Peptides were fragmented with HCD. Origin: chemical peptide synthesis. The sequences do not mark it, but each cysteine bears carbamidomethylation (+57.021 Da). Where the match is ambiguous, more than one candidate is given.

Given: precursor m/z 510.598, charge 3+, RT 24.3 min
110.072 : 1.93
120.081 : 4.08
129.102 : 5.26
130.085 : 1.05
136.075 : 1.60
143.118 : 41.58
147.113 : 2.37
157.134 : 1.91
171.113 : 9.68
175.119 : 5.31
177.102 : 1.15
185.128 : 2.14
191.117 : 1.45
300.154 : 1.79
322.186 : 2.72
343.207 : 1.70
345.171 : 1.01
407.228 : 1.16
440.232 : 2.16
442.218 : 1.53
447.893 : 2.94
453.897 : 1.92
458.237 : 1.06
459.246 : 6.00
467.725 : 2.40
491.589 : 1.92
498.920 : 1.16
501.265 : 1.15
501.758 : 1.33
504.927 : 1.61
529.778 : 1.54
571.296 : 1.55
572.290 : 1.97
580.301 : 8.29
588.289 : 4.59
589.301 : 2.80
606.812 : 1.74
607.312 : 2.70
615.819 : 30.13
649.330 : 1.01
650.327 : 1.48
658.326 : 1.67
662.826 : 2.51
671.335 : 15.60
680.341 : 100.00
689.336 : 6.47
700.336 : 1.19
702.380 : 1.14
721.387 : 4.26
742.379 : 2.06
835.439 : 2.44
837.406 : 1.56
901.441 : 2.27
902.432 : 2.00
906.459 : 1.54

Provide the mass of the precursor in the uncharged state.
The calculation (m/z − 1.00728) × 3 returns 1528.772 Da.

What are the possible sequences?
GIEATRNVTEHFR
Chance of being right: 99%
Runners-up: none

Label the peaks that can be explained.
110.072  immonium H
120.081  immonium F
143.118  a2
171.113  b2
175.119  y1
300.154  b3
322.186  y2
345.171  y5++
442.218  y3-NH3
453.897  y11+++
458.237  internal-EATR
459.246  y3
491.589  y12+++
504.927  precursor-NH3+++
529.778  y8++
571.296  y9-H2O++
580.301  y9++
588.289  y4
606.812  y10-H2O++
607.312  y10-NH3++
615.819  y10++
680.341  y11++
689.336  y5
742.379  b7